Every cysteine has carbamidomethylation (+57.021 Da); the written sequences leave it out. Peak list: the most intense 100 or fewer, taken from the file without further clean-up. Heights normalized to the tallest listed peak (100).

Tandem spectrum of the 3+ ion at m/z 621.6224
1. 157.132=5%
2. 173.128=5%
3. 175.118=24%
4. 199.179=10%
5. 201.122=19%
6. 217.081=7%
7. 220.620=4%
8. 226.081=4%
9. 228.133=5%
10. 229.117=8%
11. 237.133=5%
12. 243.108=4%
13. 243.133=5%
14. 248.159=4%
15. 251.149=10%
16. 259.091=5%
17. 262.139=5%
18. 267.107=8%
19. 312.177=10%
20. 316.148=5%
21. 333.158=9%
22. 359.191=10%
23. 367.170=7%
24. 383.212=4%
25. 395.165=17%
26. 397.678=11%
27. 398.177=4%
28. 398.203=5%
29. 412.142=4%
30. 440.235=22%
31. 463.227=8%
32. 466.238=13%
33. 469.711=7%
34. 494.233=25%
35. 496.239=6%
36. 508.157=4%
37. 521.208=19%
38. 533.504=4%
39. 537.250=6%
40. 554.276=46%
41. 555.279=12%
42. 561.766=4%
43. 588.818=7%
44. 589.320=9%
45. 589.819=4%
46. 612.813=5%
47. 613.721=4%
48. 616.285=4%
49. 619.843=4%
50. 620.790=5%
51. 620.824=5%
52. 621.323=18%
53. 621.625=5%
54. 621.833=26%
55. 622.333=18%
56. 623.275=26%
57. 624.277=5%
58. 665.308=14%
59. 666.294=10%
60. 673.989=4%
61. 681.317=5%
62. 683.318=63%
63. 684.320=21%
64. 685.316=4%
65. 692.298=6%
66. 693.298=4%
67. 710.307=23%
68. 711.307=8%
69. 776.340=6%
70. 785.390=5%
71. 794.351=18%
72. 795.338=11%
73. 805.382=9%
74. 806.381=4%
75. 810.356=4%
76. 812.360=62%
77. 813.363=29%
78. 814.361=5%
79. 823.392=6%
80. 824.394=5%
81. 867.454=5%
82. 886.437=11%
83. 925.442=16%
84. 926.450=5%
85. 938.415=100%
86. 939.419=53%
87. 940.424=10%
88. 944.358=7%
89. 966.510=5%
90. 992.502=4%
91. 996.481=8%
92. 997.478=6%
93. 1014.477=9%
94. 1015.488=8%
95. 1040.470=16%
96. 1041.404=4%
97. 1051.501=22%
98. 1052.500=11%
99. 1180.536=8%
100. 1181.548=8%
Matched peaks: b9 at 938.415; y6 at 683.318; y7 at 812.360; b9+i at 939.419; y5 at 554.276; y7+i at 813.363; b6 at 623.275; b5 at 494.233; y1 at 175.118; b7 at 710.307; y4 at 440.235; b10 at 1051.501; y6+i at 684.320; int(SL) at 201.122; y7-H2O at 794.351; b4 at 395.165; y8 at 925.442; y9 at 1040.470; y6-H2O at 665.308; a5 at 466.238; y5+i at 555.279; b10+i at 1052.500; y7-NH3 at 795.338; y7-H2O^2 at 397.678; y2 at 312.177; y6-NH3 at 666.294; b9+2i at 940.424; y6-H2O^2 at 333.158; b8-H2O at 805.382; y8^2 at 463.227; int(VE) at 229.117; b11 at 1180.536; b7+i at 711.307; b11+i at 1181.548; int(EH) at 267.107; b9^2 at 469.711; int(ES) at 217.081; a4 at 367.170; b7-H2O at 692.298; b8 at 823.392; y5-NH3 at 537.250; b15^2 at 776.340; int(VES) at 316.148; y7+2i at 814.361; b8+i at 824.394; int(EE) at 259.091; y8+i at 926.450; precursor^3 at 621.625; int(IE) at 243.133; b6+i at 624.277; int(SL-CO) at 173.128; int(HV) at 237.133; y3 at 383.212; y4^2 at 220.620; y7-H2O^2+i at 398.177; int(NGA) at 243.108; b8-H2O+i at 806.381; b7-H2O+i at 693.298
Proposed peptides:
#1 GAEHVESLDIEENGAHR: very high, 99%
Mass error: -5.4 ppm; Intensity explained: 75%; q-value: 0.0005; Neutral mass: 1861.845 Da

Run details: Origin (species): Flavobacterium johnsoniae UW101. Experimental condition: strain: UW101; material: soluble fraction; extract: SDS-PAGE gel bands, trypsin digest. The proteins underwent trypsin digestion. MS/MS acquired on Orbitrap Fusion Lumos.